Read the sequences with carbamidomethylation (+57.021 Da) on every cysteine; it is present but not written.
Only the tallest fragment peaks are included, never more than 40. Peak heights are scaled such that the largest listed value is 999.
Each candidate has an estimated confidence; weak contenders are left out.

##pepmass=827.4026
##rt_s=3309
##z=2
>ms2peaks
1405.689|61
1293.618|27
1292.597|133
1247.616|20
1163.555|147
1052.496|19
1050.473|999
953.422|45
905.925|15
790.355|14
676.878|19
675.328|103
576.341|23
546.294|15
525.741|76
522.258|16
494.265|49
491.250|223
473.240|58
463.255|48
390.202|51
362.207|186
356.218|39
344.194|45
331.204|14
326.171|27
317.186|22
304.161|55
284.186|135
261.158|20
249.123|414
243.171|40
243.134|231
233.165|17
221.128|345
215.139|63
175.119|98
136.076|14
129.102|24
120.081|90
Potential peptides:
#1 TFLEIPYDELEER: secure, 99%
Formula: C75H112N16O26 | Bond coverage: 10 of 12 | Protein match: Glutamine synthetase (glnA, Q1DDV0) | Species: Myxococcus xanthus | Observed mass: 1652.791 Da | Residues whose order the peaks leave open: T1-F2, L10-E11
Fragment assignments:
y1 +R 175.119
y2 +E 304.161
y4 +LE 546.294
y5 +E 675.328
y6 +D 790.355
y7 +Y 953.422
y8 +P 1050.473
y8++ 525.741
y9 +I 1163.555
y10 +E 1292.597
y11 +L 1405.689
b2 +TF 249.123
b3 +L 362.207
b4 +E 491.250
b3-H2O 344.194
b4-H2O 473.240
a2 221.128
a4 463.255
int LE-CO 215.139
int FL-CO 233.165
int LE 243.134
int FL 261.158
int LEI 356.218
int FLE 390.202
immonium F 120.081
immonium Y 136.076

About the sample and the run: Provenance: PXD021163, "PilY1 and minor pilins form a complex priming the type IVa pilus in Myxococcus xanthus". The sample was prepared from Myxococcus xanthus DK 1622. Sample conditions: strain: DK1622 derivative. Peptides were generated by digestion with trypsin. The instrument was Q Exactive.